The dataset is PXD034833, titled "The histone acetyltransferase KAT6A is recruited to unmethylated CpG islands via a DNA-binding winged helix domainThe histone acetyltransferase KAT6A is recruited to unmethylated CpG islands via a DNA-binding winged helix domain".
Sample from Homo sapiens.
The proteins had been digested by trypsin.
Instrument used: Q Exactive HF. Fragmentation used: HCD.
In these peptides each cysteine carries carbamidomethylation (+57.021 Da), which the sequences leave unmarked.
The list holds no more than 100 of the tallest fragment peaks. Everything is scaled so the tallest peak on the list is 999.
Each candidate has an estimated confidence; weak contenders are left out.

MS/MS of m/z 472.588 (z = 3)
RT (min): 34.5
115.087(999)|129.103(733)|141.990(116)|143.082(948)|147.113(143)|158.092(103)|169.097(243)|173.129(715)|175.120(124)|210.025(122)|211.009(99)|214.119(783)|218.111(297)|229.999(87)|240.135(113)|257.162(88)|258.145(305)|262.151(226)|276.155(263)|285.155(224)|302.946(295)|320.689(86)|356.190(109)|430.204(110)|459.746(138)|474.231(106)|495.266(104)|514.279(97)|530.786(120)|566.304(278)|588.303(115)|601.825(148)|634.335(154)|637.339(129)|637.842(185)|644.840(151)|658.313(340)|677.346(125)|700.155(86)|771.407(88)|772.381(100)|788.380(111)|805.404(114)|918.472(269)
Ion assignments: y(1) +K = 147.113 | y(2) +E = 276.155 | y(6) = 677.346 | y(7) +Q = 805.404 | y(8)²⁺ +L = 459.746 | y(9)²⁺ +A = 495.266 | y(10)²⁺ +A = 530.786 | y(11)²⁺ +A = 566.304 | y(12)²⁺ +A = 601.825 | y(13)²⁺ +A = 637.339 | b(2) +AA = 143.082 | b(3) +A = 214.119 | b(4) +A = 285.155 | b(5) +A = 356.190 | y(1)-H2O = 129.103 | y(2)-H2O = 258.145 | y(5)-H2O = 588.303 | y(7)-NH3 = 788.380 | a(2) = 115.087 | a(4) = 257.162 | y(13)²⁺ 13C = 637.842
Possible peptides:
1. AAAAAAALQAKSDEK | very high
Molecular formula: C59H102N18O22 | Backbone bonds with an ion: 10 of 14 | Source protein: Large ribosomal subunit protein uL4 (RPL4, P36578) | Protein positions: 354-368 | Species: Homo sapiens